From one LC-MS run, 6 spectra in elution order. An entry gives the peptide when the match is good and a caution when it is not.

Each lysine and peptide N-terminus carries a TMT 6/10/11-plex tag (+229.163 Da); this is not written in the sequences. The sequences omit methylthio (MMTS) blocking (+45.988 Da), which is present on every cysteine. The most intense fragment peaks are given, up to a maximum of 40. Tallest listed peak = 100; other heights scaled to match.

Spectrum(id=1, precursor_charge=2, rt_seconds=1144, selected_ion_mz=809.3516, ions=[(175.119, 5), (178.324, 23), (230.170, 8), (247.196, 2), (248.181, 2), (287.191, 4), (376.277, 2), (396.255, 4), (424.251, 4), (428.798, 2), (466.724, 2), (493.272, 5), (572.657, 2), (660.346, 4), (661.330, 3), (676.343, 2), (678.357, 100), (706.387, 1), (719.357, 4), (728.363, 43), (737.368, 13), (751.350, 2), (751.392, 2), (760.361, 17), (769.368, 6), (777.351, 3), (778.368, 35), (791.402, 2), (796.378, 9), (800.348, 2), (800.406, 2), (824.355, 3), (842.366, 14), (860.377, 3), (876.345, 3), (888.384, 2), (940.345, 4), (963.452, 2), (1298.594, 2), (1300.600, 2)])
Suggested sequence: GHS[Phospho]M[Oxidation]SDPGVSYR
Confidence: low, 50%
Other possibilities: GHSM[Oxidation]S[Phospho]DPGVSYR (very low, 10%); other (low, 40%)
Observed mass: 1616.689 Da
Annotated peaks under the best match: {"y6": 678.357, "prec-98^2": 760.361, "b6-98": 842.366, "cleaved tag": 230.170, "y1": 175.119, "b3-98": 493.272, "b1": 287.191, "b2": 424.251, "y6-18": 660.346, "a2": 396.255, "b6": 940.345, "b6-64": 876.345, "y6-17": 661.330, "prec-64^2": 777.351, "y9-64": 963.452, "prec-18^2": 800.348}

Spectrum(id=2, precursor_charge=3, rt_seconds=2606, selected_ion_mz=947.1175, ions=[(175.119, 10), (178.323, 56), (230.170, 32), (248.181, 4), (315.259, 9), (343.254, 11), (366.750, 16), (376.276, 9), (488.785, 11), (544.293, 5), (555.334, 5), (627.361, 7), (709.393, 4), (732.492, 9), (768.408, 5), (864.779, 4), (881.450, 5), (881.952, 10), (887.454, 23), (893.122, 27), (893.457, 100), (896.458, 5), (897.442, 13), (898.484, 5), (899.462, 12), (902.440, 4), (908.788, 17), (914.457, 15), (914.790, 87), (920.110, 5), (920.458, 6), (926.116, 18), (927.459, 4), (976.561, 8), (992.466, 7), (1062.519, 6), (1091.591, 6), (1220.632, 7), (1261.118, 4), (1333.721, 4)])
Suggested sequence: LM[Oxidation]ES[Phospho]SESTNTTIEDEDTKVR
Confidence: very low, 30%
Other possibilities: LM[Oxidation]ESS[Phospho]ESTNTTIEDEDTKVR (very low, 25%); LM[Oxidation]ESSES[Phospho]TNTTIEDEDTKVR (very low, 25%); LM[Oxidation]ESSEST[Phospho]NTTIEDEDTKVR (very low, 10%); other (very low, 10%)
Observed mass: 2838.331 Da
Annotated peaks under the best match: {"cleaved tag": 230.170, "y4^2": 366.750, "prec-98^3": 914.457, "b1": 343.254, "y6^2": 488.785, "y1": 175.119, "y4": 732.492, "a1": 315.259, "y6": 976.561, "y8": 1220.632, "y7": 1091.591, "b3-64": 555.334, "y11^2": 768.408, "y9": 1333.721}

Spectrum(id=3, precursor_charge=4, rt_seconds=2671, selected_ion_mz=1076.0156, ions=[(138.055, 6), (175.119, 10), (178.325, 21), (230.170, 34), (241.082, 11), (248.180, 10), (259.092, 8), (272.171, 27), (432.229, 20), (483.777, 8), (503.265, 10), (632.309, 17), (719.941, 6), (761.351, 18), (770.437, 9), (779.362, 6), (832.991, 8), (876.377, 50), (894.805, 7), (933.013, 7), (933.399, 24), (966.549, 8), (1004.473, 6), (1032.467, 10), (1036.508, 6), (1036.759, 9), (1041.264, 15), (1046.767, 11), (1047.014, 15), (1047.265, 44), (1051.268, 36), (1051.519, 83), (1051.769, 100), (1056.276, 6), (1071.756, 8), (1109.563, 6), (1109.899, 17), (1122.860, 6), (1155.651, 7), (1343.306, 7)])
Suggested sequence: SDAEEDGVTGSQDEEDSKPKAEEDEILNRS[Phospho]PR as its M+1 isotope
Confidence: fairly high, 90%
Other possibilities: n/a
Mods: phosphorylation on S30; Elemental formula: C165[13C]12H287N45[15N]3O73P; Observed mass: 4300.033 Da (M+1 peak)
Annotated peaks: {"prec-98^4+2i": 1051.769, "prec-98^4+i": 1051.519, "b6": 876.377, "prec-98^4": 1051.268, "cleaved tag": 230.170, "y2": 272.171, "b7": 933.399, "b2": 432.229, "b5": 761.351, "b4": 632.309, "y1": 175.119, "b3": 503.265, "b8": 1032.467, "y8-98": 966.549, "y8-98^2": 483.777, "y14-98^2": 933.013, "a8": 1004.473}

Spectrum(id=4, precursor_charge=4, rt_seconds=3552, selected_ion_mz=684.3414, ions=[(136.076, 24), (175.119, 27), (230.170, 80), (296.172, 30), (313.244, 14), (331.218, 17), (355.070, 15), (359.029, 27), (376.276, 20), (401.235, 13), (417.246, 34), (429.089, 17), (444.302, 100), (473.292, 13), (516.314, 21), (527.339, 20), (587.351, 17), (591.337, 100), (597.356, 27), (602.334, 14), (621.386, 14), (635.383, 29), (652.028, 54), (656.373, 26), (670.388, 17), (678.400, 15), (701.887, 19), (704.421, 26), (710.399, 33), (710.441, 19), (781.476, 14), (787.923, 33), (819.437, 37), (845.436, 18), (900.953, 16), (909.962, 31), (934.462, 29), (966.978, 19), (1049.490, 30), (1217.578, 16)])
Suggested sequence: TLM[Oxidation]LNEDKPADDY[Phospho]SAVLQ[Deamidated]R
Confidence: medium, 70%
Other possibilities: other (very low, 30%)
Observed mass: 2733.336 Da
Annotated peaks: {"b3": 591.337, "b2": 444.302, "cleaved tag": 230.170, "y3": 417.246, "b8^2": 710.399, "y1": 175.119, "y6-18": 656.373, "b4": 704.421, "Y immonium": 136.076, "y4": 516.314, "b3-64": 527.339, "b8-17^2": 701.887, "y5": 587.351, "b1": 331.218, "b12-17^2": 900.953, "internal EDK": 602.334, "internal DK": 473.292}

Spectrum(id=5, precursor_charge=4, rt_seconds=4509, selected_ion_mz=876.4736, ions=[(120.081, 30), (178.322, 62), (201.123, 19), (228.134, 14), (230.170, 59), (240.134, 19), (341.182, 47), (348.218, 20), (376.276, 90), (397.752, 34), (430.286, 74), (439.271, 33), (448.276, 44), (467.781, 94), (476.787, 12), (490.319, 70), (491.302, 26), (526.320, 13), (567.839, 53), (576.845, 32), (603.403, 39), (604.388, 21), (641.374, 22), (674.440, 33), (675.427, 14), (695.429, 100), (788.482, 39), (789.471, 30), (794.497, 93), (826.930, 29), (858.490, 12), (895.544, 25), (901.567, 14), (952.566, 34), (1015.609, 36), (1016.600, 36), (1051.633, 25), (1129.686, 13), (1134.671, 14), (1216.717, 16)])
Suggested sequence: TVPPAVTGVTFLSGGQSEEEASIN[Deamidated]LNAINK
Confidence: medium, 70%
Other possibilities: TVPPAVTGVTFLSGGQSEEEASINLNAINK as its M+1 isotope (very low, 15%); TVPPAVTGVTFLSGGQ[Deamidated]SEEEASINLNAINK (very low, 10%)
Observed mass: 3501.865 Da
Annotated peaks under the best match: {"b5": 695.429, "b6": 794.497, "y1": 376.276, "b2": 430.286, "y2": 490.319, "cleaved tag": 230.170, "y5": 788.482, "y3": 603.403, "y7": 1016.600, "b8": 952.566, "y4": 674.440, "F immonium": 120.081, "b7": 895.544, "b9": 1051.633, "internal VT": 201.123, "y9": 1216.717, "b10-18": 1134.671, "y6": 901.567, "internal LN": 228.134, "y8": 1129.686}

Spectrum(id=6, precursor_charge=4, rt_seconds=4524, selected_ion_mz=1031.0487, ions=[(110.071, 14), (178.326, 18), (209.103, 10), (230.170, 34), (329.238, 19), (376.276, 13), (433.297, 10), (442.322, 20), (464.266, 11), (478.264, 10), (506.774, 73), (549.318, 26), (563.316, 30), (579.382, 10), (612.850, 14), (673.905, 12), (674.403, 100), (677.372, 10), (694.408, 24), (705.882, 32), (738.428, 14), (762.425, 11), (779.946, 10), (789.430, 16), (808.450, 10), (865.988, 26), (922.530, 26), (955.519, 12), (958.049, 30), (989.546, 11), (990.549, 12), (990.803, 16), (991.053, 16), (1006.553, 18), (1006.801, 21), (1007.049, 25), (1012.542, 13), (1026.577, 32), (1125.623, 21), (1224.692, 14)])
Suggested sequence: VIHDNFGIVEGLM[Oxidation]TTVHAITAT[Phospho]Q[Deamidated]KTVDGPSGK
Confidence: medium, 65%
Other possibilities: VIHDNFGIVEGLM[Oxidation]TTVHAIT[Phospho]ATQKTVDGPSGK as its M+1 isotope (very low, 5%); VIHDNFGIVEGLM[Oxidation]TT[Phospho]VHAITATQKTVDGPSGK as its M+1 isotope (very low, 5%); VIHDNFGIVEGLM[Oxidation]T[Phospho]TVHAITATQKTVDGPSGK as its M+1 isotope (very low, 5%); other (very low, 20%)
Observed mass: 4120.166 Da
Annotated peaks under the best match: {"y5": 674.403, "b7^2": 506.774, "cleaved tag": 230.170, "b11^2": 705.882, "y16-98^2": 1026.577, "b8^2": 563.316, "y15-98^2": 958.049, "y13-98^2": 865.988, "y14-98^2": 922.530, "prec-98^4+2i": 1007.049, "b4": 694.408, "b8": 1125.623, "prec-98^4+i": 1006.801, "b2": 442.322, "b1": 329.238, "prec-98^4": 1006.553, "y6": 789.430, "H immonium": 110.071, "b9": 1224.692, "b9^2": 612.850, "y10^2": 738.428, "y1": 376.276, "b7": 1012.542, "y9^2": 673.905, "b6": 955.519, "y8+i": 990.549, "y8": 989.546, "b12^2": 762.425, "y2": 433.297, "b6^2": 478.264, "b10^2": 677.372, "y11-98^2": 779.946, "internal HA": 209.103, "b5": 808.450, "b3": 579.382}

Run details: Source species: Mus musculus. Sample conditions: strain: C57BL/6J; material: quadriceps muscle; extract: TiO2 phosphopeptide enrichment (acetyl-lysine flow-through); sex: male; mixed groups: young, aged, aged + Corylin, pooled reference. Peptides were produced with trypsin as the protease. Acquisition instrument: Orbitrap Fusion Lumos.